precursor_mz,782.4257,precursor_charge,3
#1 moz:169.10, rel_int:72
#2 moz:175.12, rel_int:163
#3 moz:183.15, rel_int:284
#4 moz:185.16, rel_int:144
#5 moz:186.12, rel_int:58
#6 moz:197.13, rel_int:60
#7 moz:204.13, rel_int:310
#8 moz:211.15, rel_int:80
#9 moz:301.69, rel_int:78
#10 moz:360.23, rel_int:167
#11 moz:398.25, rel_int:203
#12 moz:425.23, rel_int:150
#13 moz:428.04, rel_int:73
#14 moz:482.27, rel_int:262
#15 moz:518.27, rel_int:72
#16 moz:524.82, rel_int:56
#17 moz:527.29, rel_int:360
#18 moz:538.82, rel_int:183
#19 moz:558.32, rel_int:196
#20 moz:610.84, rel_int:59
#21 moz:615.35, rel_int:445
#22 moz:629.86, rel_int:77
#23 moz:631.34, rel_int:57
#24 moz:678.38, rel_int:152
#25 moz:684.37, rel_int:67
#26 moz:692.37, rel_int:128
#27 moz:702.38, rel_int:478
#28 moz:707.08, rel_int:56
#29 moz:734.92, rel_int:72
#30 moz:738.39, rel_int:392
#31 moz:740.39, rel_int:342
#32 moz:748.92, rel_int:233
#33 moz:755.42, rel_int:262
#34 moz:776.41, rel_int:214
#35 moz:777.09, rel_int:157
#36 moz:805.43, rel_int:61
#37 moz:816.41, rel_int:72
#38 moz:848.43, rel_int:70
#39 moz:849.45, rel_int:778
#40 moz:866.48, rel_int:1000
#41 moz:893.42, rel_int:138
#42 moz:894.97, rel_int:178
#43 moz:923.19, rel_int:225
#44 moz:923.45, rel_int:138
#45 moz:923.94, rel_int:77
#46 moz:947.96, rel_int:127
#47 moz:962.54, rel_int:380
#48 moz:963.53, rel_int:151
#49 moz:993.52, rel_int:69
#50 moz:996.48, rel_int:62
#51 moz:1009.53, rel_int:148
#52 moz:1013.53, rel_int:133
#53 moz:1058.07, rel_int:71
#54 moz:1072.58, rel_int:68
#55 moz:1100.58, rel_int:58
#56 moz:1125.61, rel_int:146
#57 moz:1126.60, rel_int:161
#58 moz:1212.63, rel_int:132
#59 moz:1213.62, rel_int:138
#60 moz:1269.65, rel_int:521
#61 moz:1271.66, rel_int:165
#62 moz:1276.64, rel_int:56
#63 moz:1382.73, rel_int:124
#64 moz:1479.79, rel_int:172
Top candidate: AGLREPNKPIGSYLFSGPTGVGK (near certain)
Chemical formula: C106H169N29O31
Calculated monoisotopic mass: 2344.2539 Da
From protein: ATP-dependent clp protease ATP-binding subunit ClpA (clpA, A0A0H3C9D6)
Protein positions: 491-513
Species: Caulobacter vibrioides
Observed mass: 2344.255 Da
Residues whose order the peaks leave open: A1-R4, P6-N7, P18-T19, G20-V21, G22-K23
Annotated peaks: 183.15 internal PI-CO, 186.12 y2-H2O, 204.13 y2, 211.15 internal PI, 360.23 y4, 398.25 b4, 425.23 y9++, 482.27 b9++, 518.27 internal PIGSY, 527.29 b5, 538.82 b10++, 558.32 y6, 610.84 b12++, 615.35 y7, 684.37 y8-H2O, 692.37 b13++, 702.38 y8, 738.39 b7, 740.39 y15++, 748.92 b14++, 776.41 precursor-H2O+++, 849.45 y9, 866.48 b8, 962.54 y10, 963.53 b9, 993.52 b19++, 1013.53 b20-NH3++, 1100.58 y21-NH3++, 1125.61 y11, 1212.63 y12, 1269.65 y13, 1382.73 y14, 1479.79 y15

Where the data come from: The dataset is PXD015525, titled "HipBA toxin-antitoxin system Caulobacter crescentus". This one is from Caulobacter vibrioides NA1000. Experimental condition: strain: NA1000; material: cells; genotype: wild type; time: exponential phase; medium: PYE; extract: SCX fraction, IMAC phosphopeptide enrichment. Enzyme: trypsin. Fragmentation was carried out by HCD, with Q Exactive as the instrument.